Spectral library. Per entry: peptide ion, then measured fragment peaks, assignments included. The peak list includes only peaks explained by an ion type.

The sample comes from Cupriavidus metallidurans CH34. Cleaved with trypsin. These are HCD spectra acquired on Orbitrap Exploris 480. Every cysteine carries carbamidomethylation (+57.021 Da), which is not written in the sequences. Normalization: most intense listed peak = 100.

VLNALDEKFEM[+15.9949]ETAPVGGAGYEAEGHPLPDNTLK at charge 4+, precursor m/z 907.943
254.151 19 PVG internal
260.195 15 y2
277.086 13 EM[+15.9949] internal
299.171 30 LNA internal
327.203 43 b3
382.206 17 PVGGA internal
398.243 51 b4
475.290 17 y4
674.670 20 y20+++
687.368 100 y6
856.415 37 y16++
880.483 18 y8-NH3
884.931 15 y17++
897.510 94 y8
913.440 83 y18++
962.969 24 y19++
1011.503 89 y20++
1091.578 27 y10
1159.592 17 b10
1220.624 14 y11
1291.652 25 y12
1420.711 21 y13
1640.783 21 y15
1825.878 20 y18
Confidence in the match: 0.99

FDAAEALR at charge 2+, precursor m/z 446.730
102.055 3 immonium E
112.087 1 immonium R-NH3
115.086 2 AA-CO internal
120.081 100 immonium F
143.081 2 AA internal
158.091 3 y1-NH3
175.119 22 y1
201.087 2 AE internal
235.107 14 a2
258.109 1 DAA internal
263.102 16 b2
271.177 3 y2-NH3
272.124 3 AAE internal
288.203 1 y2
334.139 3 b3
342.211 3 y3-NH3
359.240 8 y3
488.282 9 y4
559.319 11 y5
630.357 29 y6
745.383 21 y7
Confidence in the match: 0.99

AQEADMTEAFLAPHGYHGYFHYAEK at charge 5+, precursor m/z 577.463
200.103 72 b2
258.145 22 y2-H2O
276.155 16 y2
329.146 20 b3
332.197 34 AFL internal
347.193 22 y3
503.558 22 y12+++
510.256 27 y4
515.206 32 b5
535.910 41 y13+++
559.596 17 y14+++
686.311 32 y11++
754.839 58 y12++
794.363 42 y13-H2O++
803.365 100 y13++
838.883 45 y14++
1014.467 29 y8
1151.527 24 y9
1371.610 37 y11
Confidence in the match: 0.99